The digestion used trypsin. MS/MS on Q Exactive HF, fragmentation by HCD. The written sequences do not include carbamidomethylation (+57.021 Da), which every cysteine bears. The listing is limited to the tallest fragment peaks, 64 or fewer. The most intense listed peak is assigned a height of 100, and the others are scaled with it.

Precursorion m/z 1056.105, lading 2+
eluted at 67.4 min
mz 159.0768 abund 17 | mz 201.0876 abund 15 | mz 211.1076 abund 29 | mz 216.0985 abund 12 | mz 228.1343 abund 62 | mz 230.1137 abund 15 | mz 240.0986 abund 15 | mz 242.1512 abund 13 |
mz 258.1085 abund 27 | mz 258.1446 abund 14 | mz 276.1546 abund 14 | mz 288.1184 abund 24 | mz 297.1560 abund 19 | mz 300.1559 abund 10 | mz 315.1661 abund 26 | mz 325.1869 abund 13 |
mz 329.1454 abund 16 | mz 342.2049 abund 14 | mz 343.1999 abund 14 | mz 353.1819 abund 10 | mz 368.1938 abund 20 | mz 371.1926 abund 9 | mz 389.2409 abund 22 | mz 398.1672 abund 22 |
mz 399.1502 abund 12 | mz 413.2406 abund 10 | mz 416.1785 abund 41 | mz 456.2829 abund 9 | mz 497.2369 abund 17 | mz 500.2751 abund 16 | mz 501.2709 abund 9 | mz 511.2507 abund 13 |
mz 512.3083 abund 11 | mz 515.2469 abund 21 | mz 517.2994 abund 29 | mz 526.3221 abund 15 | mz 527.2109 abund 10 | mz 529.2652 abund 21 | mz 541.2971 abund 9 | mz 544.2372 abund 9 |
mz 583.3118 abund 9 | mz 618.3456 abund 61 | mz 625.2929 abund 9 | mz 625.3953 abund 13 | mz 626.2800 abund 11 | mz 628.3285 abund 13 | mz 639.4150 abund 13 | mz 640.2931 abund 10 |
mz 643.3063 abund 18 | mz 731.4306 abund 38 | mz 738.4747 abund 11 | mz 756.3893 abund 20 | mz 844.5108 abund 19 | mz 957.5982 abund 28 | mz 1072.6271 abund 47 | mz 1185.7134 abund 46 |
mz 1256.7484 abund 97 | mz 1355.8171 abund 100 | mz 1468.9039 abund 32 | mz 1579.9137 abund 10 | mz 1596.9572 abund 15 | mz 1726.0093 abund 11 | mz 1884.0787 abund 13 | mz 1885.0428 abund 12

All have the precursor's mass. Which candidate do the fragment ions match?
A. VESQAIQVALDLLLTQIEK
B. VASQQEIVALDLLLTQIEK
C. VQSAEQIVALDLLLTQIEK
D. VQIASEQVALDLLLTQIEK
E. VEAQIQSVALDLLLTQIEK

Answer: C, VQSAEQIVALDLLLTQIEK. Totals of matched b and y ions: 15 for A, 16 for B, 20 for C, 15 for D and 14 for E.

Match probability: 99%
Peak assignments:
1355.8171 y12
1256.7484 y11
228.1343 b2
618.3456 y5
1072.6271 y9
1185.7134 y10
416.1785 internal QSAE
731.4306 y6
1468.9039 y13
211.1076 b2-NH3
517.2994 y4
957.5982 y8
258.1085 internal EQ
315.1661 b3
288.1184 internal SAE
389.2409 y3
515.2469 b5
368.1938 b4-H2O
756.3893 b7
844.5108 y7
297.1560 b3-H2O
643.3063 b6
159.0768 internal SA
497.2369 b5-H2O
329.1454 internal AEQ
500.2751 y4-NH3
240.0986 internal EQ-H2O
1596.9572 y14
201.0876 internal AE
230.1137 internal TQ
342.2049 internal LDL
343.1999 internal LTQ
258.1446 y2-H2O
276.1546 y2
325.1869 internal LTQ-H2O
242.1512 internal QI
1884.0787 y17
216.0985 internal QS
1726.0093 y15
626.2800 b6-NH3
413.2406 internal ALDL
300.1559 internal ALD
353.1819 internal EQI-H2O
625.2929 b6-H2O
456.2829 internal LLTQ
371.1926 internal EQI